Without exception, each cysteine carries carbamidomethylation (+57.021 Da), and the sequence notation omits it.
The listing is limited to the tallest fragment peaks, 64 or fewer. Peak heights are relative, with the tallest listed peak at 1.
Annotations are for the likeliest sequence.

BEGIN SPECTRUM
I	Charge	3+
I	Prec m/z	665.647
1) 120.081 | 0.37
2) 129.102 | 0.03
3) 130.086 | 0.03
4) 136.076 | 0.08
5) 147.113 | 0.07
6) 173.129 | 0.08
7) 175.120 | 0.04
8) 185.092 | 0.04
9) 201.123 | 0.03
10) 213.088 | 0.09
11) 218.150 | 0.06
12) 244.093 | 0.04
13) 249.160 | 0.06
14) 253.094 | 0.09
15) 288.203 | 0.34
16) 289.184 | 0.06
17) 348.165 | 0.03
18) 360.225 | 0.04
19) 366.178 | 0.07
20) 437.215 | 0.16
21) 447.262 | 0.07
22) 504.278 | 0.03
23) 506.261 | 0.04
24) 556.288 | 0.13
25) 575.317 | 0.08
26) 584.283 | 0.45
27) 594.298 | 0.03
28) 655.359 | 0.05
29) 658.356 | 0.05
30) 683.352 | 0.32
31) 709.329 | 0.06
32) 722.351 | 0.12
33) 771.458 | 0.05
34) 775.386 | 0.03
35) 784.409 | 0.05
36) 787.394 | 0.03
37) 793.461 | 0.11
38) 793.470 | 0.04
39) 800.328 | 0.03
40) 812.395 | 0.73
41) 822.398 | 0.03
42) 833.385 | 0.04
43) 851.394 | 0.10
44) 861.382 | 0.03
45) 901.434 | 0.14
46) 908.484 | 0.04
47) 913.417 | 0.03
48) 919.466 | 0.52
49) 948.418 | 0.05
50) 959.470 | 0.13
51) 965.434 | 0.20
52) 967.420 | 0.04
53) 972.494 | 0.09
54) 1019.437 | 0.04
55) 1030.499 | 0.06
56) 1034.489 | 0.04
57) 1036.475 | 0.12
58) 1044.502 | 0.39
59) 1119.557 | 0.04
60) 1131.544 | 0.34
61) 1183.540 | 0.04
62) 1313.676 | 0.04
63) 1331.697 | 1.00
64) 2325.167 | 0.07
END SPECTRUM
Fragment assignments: y1+ +K 147.11, y2+ +A 218.15, y3+ +A 289.18, y4+ +A 360.23, y6+ +QS 575.32, y7+ +M[Oxidation] 722.35, y8+ +E 851.39, y9+ +N 965.43, y10+ +A 1036.48, y11+ +F 1183.54, b2+ +HD 253.09, b3+ +I 366.18, b4+ +A 437.22, b5+ +F 584.28, b6+ +V 683.35, b7+ +E 812.40, b8+ +F 959.47, b9+ +A 1030.50, y1-H2O+ 129.10, y1-NH3+ 130.09, y2-NH3+ 201.12, y7-CH4SO+ 658.36, y8-CH4SO+ 787.39, y8-H2O+ 833.39, y9-CH4SO+ 901.43, y9-NH3+ 948.42, b3-H2O+ 348.17, a5+ 556.29, a6+ 655.36, internal NE 244.09, imm F 120.08
Suggested sequence: HDIAFVEFANEM[Oxidation]QSAAAK
How sure: 0.99
Mods: oxidation on M12 | Calculated monoisotopic mass: 1993.9204 Da | Intensity explained: 49% | Measured neutral mass: 1993.919 Da

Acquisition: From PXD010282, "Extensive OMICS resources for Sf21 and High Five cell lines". The study's record names Spodoptera frugiperda and Trichoplusia ni. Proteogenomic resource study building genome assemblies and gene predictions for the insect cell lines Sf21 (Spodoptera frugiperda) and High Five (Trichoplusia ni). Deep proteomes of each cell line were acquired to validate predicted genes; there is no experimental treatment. Sample conditions: strain: High Five; material: cells; extract: tryptic peptides, high pH reversed-phase prefractionated; method: MaxQuant Andromeda peak list, HCD FTMS. Proteolysis was carried out with trypsin. The peak lists were processed by MaxQuant, which moves fragments of known charge to their 1+ m/z.